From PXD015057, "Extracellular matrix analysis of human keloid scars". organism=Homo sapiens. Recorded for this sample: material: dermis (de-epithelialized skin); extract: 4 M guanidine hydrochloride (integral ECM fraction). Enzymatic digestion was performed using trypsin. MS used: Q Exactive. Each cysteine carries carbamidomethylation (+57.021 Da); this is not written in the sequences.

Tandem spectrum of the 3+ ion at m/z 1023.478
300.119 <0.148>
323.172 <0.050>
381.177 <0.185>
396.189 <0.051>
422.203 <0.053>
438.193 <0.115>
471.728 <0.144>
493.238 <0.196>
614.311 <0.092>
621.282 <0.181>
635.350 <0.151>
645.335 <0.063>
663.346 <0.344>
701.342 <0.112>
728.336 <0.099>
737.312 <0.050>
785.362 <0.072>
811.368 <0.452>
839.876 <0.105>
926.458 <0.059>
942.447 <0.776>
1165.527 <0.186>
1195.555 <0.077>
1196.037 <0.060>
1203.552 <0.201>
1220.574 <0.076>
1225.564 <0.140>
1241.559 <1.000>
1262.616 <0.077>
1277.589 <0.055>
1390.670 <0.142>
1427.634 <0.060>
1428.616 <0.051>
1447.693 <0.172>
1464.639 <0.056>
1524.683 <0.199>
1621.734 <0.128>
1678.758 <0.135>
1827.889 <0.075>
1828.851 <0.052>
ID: GLP[Oxidation]GPPGAP[Oxidation]GPQGFQGPPGEP[Oxidation]GEP[Oxidation]GASGPMGPR [very low, 30%]; or GLPGPP[Oxidation]GAP[Oxidation]GPQGFQGPPGEP[Oxidation]GEP[Oxidation]GASGPMGPR [very low, 5%]
Too few site-determining ions to place the modification firmly.
Ion assignments, assuming the first: 614.311: y6, 701.342: y7, 942.447: y10, 471.728: y10²⁺, 1241.559: y13, 621.282: y13²⁺, 1427.634: y15, 1524.683: y16, 1621.734: y17, 811.368: y17²⁺, 1678.758: y18, 839.876: y18²⁺, 1203.552: y25²⁺, 663.346: b8, 1262.616: b14, 1390.670: b15, 1447.693: b16, 1827.889: b20, 323.172: b4-H2O, 645.335: b8-H2O, 635.350: a8, 300.119: internal-GEP[Oxidation], 381.177: internal-PPGE, 396.189: internal-P[Oxidation]GPQ, 422.203: internal-P[Oxidation]GPPG, 493.238: internal-P[Oxidation]GPPGA